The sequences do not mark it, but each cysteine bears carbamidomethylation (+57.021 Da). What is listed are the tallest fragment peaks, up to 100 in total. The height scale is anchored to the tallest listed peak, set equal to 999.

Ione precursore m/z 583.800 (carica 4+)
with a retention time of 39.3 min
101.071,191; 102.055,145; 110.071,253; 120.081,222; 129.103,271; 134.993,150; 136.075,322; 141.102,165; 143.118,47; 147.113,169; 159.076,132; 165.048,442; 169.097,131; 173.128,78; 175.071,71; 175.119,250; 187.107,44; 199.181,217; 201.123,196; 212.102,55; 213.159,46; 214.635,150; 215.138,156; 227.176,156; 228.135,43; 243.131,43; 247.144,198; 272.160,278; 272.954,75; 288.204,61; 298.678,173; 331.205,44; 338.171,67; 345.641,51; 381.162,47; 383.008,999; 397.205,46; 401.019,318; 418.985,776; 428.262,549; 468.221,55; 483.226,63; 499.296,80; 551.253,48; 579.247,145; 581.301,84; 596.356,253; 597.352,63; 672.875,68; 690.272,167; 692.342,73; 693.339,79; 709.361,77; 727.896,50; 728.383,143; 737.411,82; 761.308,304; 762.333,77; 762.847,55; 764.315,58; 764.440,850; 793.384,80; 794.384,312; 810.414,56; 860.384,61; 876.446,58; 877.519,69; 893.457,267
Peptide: SPTM(ox)EQAVQTASAHLPAPAPVGR, probability 0.99
Modified residues: oxidation on M4
Molecular formula: C99H162N30O33S
Matched intensity: 33%
Cleavages seen: 11 of 22
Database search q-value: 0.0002
Organism: Mus musculus
Precursor neutral mass: 2331.171 Da
Residues the ladder does not order: S1-Q6, T10-H14, P16-A17, V21-G22
Peak identities: {"y8": 764.44, "y4": 428.26, "b7": 761.31, "H immonium": 110.07, "y6": 596.36, "y1": 175.12, "Q immonium": 101.07, "y6²⁺": 298.68, "b6": 690.27, "y4²⁺": 214.64, "E immonium": 102.06, "y15-NH3²⁺": 728.38, "y5": 499.30, "y9": 877.52, "y14²⁺": 672.88, "b8": 860.38, "y15-H2O²⁺": 727.90, "y3": 331.21}

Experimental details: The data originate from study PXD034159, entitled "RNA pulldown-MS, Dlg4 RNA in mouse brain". organism=Mus musculus. Sample details: material: brain lysate; extract: RNA pulldown eluate (biotin elution). Protein cleavage by trypsin. Spectra from Q Exactive HF.